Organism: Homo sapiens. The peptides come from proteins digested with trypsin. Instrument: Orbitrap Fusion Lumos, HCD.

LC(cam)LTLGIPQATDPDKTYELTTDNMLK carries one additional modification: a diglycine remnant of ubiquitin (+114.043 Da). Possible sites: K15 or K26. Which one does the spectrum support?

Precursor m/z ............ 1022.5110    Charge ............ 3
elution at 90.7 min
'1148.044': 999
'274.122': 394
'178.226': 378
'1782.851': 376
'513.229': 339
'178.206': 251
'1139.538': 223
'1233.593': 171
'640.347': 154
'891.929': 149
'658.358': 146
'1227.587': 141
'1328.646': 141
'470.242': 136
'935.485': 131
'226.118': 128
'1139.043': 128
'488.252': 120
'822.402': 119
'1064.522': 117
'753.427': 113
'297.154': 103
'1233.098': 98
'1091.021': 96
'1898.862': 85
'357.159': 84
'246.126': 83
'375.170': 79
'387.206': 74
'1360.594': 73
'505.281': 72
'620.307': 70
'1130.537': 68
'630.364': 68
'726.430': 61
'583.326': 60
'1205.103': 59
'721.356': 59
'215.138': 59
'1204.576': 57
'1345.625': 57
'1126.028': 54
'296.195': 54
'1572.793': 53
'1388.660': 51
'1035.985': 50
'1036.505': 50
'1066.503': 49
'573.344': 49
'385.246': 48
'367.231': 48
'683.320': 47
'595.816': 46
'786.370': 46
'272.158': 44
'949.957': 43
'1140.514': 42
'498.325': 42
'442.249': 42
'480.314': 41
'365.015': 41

The modification resides on K15; written in full, LC(cam)LTLGIPQATDPDK(gg)TYELTTDNMLK. Take y7 at 822.402, y10 at 1227.587 and y11 at 1328.646: this evidence fits K15 and not K26.

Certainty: 0.99
Fragment assignments: 215.138 LT internal | 226.118 PQ internal | 246.126 a2 | 272.158 TLG internal | 274.122 b2 | 297.154 PQA internal | 357.159 C(cam)LT-18 internal | 375.170 C(cam)LT internal | 385.246 LTLG internal | 387.206 b3 | 470.242 b4-18 | 488.252 b4 | 505.281 y4 | 513.229 PQATD internal | 583.326 b5-18 | 620.307 y5 | 630.364 a6 | 640.347 b6-18 | 658.358 b6 | 721.356 y6 | 753.427 b7-18 | 822.402 y7 | 891.929 y14^2 | 935.485 y8 | 1064.522 y9 | 1139.043 y19-18^2 | 1139.538 y19-17^2 | 1148.044 y19^2 | 1204.576 y20^2 | 1227.587 y10 | 1233.098 y21^2 | 1233.593 y21^2 13C | 1328.646 y11 | 1782.851 y14